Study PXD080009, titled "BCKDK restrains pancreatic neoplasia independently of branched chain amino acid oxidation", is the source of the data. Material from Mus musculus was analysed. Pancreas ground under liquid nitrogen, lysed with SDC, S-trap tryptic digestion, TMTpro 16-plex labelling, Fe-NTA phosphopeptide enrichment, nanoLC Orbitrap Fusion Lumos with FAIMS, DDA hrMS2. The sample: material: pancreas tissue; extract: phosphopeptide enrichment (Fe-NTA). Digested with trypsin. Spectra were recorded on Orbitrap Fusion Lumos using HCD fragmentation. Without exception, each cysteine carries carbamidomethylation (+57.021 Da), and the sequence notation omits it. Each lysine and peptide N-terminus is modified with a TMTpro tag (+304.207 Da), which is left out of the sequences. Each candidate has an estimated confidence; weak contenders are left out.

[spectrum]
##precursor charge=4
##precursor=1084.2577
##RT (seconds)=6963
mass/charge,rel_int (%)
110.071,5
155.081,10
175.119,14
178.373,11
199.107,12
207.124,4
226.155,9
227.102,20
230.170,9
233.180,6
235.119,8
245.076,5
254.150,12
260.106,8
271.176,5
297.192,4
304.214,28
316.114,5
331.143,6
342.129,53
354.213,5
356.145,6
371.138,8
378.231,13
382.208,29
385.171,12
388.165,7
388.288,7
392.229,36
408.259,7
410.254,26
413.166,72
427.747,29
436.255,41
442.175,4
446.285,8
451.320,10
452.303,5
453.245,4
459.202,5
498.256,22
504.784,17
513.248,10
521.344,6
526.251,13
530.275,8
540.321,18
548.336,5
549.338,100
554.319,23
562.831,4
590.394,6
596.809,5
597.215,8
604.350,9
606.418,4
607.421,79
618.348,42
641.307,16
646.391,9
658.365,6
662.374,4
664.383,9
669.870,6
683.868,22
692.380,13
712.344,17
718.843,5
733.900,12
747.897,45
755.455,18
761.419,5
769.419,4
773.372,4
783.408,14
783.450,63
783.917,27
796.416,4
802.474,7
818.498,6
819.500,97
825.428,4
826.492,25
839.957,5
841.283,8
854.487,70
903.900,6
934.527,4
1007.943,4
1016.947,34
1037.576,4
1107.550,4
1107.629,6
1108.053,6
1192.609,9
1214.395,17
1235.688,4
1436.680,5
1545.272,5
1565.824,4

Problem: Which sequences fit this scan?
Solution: {"MLPHAPGVQMQAIPEDAIPEES[+79.9663]GDEDEEDPDKR": "99%"}

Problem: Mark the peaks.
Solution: {"175.119": "y1", "607.421": "y2", "304.214": "y2++", "819.500": "y4", "410.254": "y4++", "934.527": "y5", "1192.609": "y7", "596.809": "y7++", "1436.680": "y9", "718.843": "y9++", "436.255": "b1", "549.338": "b2", "646.391": "b3", "783.450": "b4", "392.229": "b4++", "854.487": "b5", "427.747": "b5++", "504.784": "b7++", "1107.629": "b8", "554.319": "b8++", "1235.688": "b9", "618.348": "b9++", "683.868": "b10++", "747.897": "b11++", "1565.824": "b12", "783.408": "b12++", "839.957": "b13++", "590.394": "y2-NH3", "802.474": "y4-NH3", "903.900": "y13-H3PO4++", "1016.947": "y15-H3PO4++", "408.259": "a1", "521.344": "a2", "755.455": "a4", "826.492": "a5", "155.081": "internal PG", "199.107": "internal PE-CO", "207.124": "internal PH-CO", "227.102": "internal PE", "235.119": "internal PH", "245.076": "internal ED", "254.150": "internal PGV", "260.106": "internal QM", "316.114": "internal EDA", "331.143": "internal MQA", "342.129": "internal PED", "356.145": "internal PEE", "382.208": "internal PGVQ", "388.165": "internal QMQ", "413.166": "internal PEDA", "459.202": "internal QMQA", "513.248": "internal PGVQM", "526.251": "internal PEDAI", "548.336": "internal DK", "641.307": "internal PGVQMQ", "110.071": "immonium H"}

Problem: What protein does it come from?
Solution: Histone deacetylase 1 (Hdac1, O09106), residues 372 to 404.

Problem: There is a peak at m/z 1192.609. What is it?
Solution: The peak at m/z 1192.609 belongs to y7, i.e. the last 7 residues (EEDPDKR), charge 1+.

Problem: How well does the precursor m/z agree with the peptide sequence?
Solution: Theoretical m/z 1084.2586; mass error -0.8 ppm.

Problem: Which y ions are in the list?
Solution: y1, y2, y4, y5, y7 and y9.